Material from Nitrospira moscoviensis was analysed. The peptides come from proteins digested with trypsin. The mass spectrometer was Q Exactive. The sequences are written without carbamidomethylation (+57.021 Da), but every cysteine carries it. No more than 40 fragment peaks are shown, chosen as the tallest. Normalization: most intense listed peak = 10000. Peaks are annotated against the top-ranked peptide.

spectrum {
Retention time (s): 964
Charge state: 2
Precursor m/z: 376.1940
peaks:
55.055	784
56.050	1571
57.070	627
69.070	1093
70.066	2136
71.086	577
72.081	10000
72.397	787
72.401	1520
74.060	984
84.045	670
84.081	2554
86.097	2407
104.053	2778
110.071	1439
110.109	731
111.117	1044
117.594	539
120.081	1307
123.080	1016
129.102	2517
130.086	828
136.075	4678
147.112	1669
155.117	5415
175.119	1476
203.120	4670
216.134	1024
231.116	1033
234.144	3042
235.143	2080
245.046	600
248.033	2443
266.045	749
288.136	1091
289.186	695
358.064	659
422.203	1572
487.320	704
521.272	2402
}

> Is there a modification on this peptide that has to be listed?
Nope.

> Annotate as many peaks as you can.
147.112 (y1 +K) | 234.144 (y2 +S) | 422.203 (y4 +GM) | 521.272 (y5 +V) | 231.116 (b2 +VM) | 129.102 (y1-18) | 130.086 (y1-17) | 216.134 (y2-18) | 203.120 (a2) | 288.136 (int(MVG)) | 72.081 (V immonium) | 84.081 (K-17 immonium) | 104.053 (M immonium)

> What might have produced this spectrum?
1. VMVGMSK	confident

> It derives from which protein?
Uncharacterized protein (NITMOv2_2369, A0A0K2GD43), residues 62 to 68.

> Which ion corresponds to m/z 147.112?
m/z: 147.112 | Ion: y1 | Description: the last residue (K), charge 1+

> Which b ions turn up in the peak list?
b2.